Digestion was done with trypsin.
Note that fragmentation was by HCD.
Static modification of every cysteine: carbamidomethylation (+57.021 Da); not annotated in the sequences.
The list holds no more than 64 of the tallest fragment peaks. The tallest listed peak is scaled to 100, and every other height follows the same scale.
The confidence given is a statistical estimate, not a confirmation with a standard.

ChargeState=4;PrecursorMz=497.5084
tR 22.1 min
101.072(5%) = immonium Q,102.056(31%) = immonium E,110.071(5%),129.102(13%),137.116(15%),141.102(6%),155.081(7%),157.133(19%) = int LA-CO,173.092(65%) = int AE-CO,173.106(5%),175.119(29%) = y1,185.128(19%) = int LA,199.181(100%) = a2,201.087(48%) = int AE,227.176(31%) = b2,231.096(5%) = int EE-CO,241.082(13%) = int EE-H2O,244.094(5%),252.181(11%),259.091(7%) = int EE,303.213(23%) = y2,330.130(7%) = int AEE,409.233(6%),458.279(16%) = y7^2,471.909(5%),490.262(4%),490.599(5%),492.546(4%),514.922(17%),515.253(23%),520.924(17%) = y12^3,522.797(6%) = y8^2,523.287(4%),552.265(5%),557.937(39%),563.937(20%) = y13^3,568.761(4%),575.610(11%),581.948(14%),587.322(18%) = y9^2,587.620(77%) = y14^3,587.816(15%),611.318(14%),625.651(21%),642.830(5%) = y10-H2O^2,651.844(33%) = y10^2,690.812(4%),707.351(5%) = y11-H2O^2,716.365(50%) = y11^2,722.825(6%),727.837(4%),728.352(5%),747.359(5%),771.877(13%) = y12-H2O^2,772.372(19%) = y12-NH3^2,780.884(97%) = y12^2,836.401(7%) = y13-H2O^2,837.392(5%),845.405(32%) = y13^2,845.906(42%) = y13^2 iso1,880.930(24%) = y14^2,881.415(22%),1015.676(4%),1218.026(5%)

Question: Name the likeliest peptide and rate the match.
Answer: LLAEEEEEEKRQAEKR
Probability correct: 99%

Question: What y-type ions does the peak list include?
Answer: y1, y2, y7, y8, y9, y10, y11, y12, y13 and y14.

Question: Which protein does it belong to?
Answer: E3 ubiquitin-protein ligase RNF168 (RNF168, Q8IYW5), residues 149 to 164.

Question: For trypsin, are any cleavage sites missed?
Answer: 3, namely after K10, R11 and K15.

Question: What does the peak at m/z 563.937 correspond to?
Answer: What appears at m/z 563.937 is y13^3, namely the last 13 residues (EEEEEEKRQAEKR), charge 3+.